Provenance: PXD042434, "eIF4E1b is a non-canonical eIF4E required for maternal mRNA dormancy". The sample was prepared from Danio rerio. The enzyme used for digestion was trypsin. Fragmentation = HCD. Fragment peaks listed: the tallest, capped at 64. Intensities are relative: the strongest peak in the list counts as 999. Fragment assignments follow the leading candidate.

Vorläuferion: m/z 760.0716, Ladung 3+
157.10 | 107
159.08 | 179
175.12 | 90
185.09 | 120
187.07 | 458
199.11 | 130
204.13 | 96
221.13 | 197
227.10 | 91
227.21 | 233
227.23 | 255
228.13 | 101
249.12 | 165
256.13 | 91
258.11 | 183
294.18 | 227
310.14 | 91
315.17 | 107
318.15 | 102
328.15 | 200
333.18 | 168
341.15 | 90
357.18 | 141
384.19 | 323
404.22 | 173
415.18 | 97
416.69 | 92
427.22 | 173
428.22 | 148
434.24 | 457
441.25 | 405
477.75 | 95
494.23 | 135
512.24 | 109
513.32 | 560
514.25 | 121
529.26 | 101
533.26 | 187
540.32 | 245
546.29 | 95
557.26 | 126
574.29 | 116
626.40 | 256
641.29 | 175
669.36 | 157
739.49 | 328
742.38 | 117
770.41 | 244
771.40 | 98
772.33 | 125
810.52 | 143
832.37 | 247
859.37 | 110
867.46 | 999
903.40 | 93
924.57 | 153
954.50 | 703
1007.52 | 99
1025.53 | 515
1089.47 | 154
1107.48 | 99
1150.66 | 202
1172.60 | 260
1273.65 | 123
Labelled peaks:
175.12 → y1 +R
513.32 → y5
626.40 → y6 +L
739.49 → y7 +L
810.52 → y8 +A
924.57 → y9 +N
1150.66 → y11 +PE
529.26 → b5
512.24 → b5-NH3
341.15 → internal PEN
428.22 → internal ENAL
Candidate: QLESALEEIDPENALLPAGLR (prob. 0.90)
Calculated mass: 2277.1852 Da
Error: +3.4 ppm
Intensity explained: 17%
Bond coverage: 8 of 20
Species: Danio rerio